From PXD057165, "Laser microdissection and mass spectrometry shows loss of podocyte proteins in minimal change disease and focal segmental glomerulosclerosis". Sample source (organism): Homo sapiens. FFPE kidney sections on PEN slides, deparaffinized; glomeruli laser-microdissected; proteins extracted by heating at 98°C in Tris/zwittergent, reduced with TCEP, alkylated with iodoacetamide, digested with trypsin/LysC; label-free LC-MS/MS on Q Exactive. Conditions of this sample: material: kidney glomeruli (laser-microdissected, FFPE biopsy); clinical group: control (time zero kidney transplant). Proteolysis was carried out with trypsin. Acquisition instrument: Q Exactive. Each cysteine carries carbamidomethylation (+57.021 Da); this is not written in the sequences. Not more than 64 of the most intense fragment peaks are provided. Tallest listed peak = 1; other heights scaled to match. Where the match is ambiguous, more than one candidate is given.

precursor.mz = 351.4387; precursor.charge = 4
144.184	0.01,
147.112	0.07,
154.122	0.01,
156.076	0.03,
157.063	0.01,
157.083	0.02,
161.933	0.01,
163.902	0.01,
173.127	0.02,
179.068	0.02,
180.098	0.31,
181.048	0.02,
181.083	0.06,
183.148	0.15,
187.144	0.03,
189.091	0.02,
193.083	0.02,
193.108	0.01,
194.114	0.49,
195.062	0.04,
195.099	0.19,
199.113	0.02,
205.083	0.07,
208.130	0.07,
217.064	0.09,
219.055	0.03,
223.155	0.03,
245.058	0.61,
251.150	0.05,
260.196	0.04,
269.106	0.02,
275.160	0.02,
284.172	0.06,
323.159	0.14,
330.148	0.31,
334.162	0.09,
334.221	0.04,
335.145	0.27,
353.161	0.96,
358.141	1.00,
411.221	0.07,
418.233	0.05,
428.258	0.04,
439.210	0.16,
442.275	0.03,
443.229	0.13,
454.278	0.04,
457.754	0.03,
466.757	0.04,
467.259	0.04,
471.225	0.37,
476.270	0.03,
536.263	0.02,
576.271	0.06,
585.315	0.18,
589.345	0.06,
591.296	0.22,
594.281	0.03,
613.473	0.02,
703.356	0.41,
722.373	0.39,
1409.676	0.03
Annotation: [(147.11, "y(1) +K"), (284.17, "y(2) +H"), (454.28, "y(4) +GL"), (585.32, "y(5) +M"), (722.37, "y(6) +H"), (418.23, "y(7)^2+ +L"), (466.76, "y(8)^2+ +P"), (245.06, "b(2) +M[Oxidation]D[Dehydrated]"), (358.14, "b(3) +L"), (471.23, "b(4) +L"), (217.06, "a(2)"), (330.15, "a(3)"), (443.23, "a(4)"), (223.16, "internal-LH-28"), (251.15, "internal-LH"), (269.11, "internal-HM"), (439.21, "internal-LHMG"), (536.26, "internal-PLHMG"), (467.26, "y(8)^2+ 13C")]
Match: M[Oxidation]D[Dehydrated]LLPLHMGLHK - very likely, 90%
Mods: oxidation on M1 and dehydration on D2
Molecular formula: C63H103N17O15S2
Monoisotopic mass: 1401.7261 Da
Precursor error: -0.3 ppm
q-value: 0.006
Protein match: Protein-glutamine gamma-glutamyltransferase 2 (TGM2, P21980)
Protein's organism: Homo sapiens
Neutral mass: 1401.726 Da